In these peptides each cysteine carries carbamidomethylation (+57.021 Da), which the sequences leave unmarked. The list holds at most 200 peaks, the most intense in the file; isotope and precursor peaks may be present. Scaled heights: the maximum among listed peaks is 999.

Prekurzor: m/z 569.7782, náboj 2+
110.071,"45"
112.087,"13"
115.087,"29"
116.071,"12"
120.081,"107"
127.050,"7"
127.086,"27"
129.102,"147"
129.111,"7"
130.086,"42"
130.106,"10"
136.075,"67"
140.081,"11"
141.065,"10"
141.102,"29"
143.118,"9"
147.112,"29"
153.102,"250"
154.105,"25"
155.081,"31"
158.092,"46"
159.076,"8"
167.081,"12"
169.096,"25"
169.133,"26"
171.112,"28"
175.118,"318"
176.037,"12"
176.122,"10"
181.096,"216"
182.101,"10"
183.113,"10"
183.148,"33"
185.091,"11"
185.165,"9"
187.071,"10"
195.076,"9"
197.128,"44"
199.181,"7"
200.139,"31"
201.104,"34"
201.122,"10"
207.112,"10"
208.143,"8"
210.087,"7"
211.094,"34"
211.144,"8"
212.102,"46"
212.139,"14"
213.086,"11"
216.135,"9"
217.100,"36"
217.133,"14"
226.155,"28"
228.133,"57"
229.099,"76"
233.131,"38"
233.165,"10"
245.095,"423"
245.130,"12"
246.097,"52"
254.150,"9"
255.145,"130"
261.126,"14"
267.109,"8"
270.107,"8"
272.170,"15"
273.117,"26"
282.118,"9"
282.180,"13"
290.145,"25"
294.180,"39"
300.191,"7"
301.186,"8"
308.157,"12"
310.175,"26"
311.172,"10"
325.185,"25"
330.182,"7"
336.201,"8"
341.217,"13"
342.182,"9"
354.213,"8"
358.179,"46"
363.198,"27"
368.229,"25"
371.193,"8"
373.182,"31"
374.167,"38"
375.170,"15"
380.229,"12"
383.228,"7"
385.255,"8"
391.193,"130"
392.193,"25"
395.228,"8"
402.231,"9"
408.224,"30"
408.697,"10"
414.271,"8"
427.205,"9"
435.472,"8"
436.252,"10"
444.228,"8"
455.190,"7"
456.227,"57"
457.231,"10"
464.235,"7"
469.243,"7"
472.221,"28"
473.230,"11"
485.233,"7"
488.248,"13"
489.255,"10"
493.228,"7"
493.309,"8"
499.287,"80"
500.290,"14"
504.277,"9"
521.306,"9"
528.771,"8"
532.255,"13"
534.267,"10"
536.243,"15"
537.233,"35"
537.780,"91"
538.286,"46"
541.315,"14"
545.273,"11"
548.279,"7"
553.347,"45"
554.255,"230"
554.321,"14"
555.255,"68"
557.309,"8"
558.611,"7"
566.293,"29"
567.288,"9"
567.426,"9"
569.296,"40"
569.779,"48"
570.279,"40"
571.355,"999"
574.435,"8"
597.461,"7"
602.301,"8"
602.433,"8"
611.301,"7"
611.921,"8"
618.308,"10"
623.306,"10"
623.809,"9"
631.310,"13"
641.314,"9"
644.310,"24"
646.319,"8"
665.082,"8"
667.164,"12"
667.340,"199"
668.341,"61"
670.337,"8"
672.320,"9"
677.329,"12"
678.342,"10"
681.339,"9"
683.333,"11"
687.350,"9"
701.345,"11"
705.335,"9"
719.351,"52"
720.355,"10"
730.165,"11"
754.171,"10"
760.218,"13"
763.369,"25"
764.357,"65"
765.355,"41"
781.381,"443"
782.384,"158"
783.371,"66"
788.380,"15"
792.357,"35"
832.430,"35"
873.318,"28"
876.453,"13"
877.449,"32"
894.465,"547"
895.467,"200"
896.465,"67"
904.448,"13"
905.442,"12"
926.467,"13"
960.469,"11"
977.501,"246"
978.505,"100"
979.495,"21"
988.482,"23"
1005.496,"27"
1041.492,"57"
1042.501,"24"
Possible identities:
1. PM[Oxidation]INLYTDR - confident
Mods: oxidation on M2; Matched intensity: 54%; Source protein: RNA-binding protein FUS (FUS, P35637); Protein positions: 320-328; Protein's organism: Homo sapiens; Neutral mass: 1137.542 Da; Stretches of unproven order: none
Ion assignments:
mz,ion
175.118,y1 +R
290.145,y2 +D
391.193,y3 +T
554.255,y4 +Y
667.340,y5 +L
781.381,y6 +N
894.465,y7 +I
1041.492,y8 +M[Oxidation]
245.095,b2 +PM[Oxidation]
358.179,b3 +I
472.221,b4 +N
158.092,y1-NH3
273.117,y2-NH3
373.182,y3-H2O
374.167,y3-NH3
536.243,y4-H2O
537.233,y4-NH3
763.369,y6-H2O
764.357,y6-NH3
876.453,y7-H2O
977.501,y8-CH4SO
181.096,b2-CH4SO
294.180,b3-CH4SO
408.224,b4-CH4SO
455.190,b4-NH3
521.306,b5-CH4SO
567.288,b5-H2O
217.100,a2
330.182,a3
444.228,a4
537.780,parent-CH4SO²⁺
569.779,parent²⁺
200.139,IN-CO internal
228.133,IN internal
233.131,M[Oxidation]I-CO internal
261.126,M[Oxidation]I internal
341.217,INL internal
375.170,M[Oxidation]IN internal
488.248,M[Oxidation]INL internal
493.228,LYTD internal
504.277,INLY internal
112.087,imm. R-NH3
129.111,imm. R
136.075,imm. Y
176.122,y1 iso1
182.101,b2-CH4SO iso1
246.097,b2 iso1
392.193,y3 iso1
538.286,parent-CH4SO²⁺ iso1
555.255,y4 iso1
570.279,parent²⁺ iso1
668.341,y5 iso1
765.355,y6-NH3 iso1
782.384,y6 iso1
895.467,y7 iso1
896.465,y7 iso2
978.505,y8-CH4SO iso1
1042.501,y8 iso1

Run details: Species of origin: Homo sapiens. Fragment ions were generated by HCD.